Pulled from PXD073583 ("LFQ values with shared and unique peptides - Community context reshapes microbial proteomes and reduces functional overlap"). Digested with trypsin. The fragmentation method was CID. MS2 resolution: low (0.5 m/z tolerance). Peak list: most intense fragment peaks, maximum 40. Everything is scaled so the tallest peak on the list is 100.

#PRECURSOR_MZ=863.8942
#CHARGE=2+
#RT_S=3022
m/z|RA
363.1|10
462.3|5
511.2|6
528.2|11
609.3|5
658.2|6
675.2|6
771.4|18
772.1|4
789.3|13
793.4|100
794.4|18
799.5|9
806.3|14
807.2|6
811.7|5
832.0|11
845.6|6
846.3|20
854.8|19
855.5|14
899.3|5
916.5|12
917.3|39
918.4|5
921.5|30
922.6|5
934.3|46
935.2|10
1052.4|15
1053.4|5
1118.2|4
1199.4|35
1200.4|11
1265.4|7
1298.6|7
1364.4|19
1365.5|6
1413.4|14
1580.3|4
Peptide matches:
1. NAQDVM[+15.9949]MGAPSFVTDK | very high, 99%
PTMs: oxidation on M6 | Molecular formula: C72H115N19O26S2 | Monoisotopic mass: 1725.7702 Da | Precursor mass error: +2.1 ppm | Intensity explained: 88% | Cleavages seen: 10 of 15 | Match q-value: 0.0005 | Source protein: Aspartate--tRNA ligase (aspS, A0A1M6BWM7) | Taxon: Butyrivibrio fibrisolvens | Neutral mass: 1725.774 Da | Order not fixed by the main ion series: N1-A2, G8-A9, P10-S11, T14-K16
Annotated peaks:
ion	m/z
y(7)	793.4
b(9)	934.3
b(9)-NH3	917.3
y(11)	1199.4
y(9)	921.5
y(8)-H2O or b(8)-NH3	846.3
prec-H2O++	854.8
b(13)	1364.4
y(14)++	771.4
y(7) isotope	794.4
y(10)	1052.4
b(7)	806.3
y(13)	1413.4
b(7)-NH3	789.3
b(5)	528.2
y(11) isotope	1200.4
y(3)	363.1
b(9) isotope	935.2
y(12)	1298.6
b(12)	1265.4
b(6)	675.2
b(6)-NH3	658.2
b(7) isotope	807.2
b(5)-NH3	511.2
b(13) isotope	1365.5
y(5)	609.3
y(9) isotope	922.6
y(10) isotope	1053.4
y(4)	462.3
b(9)-NH3 isotope	918.4
b(11)	1118.2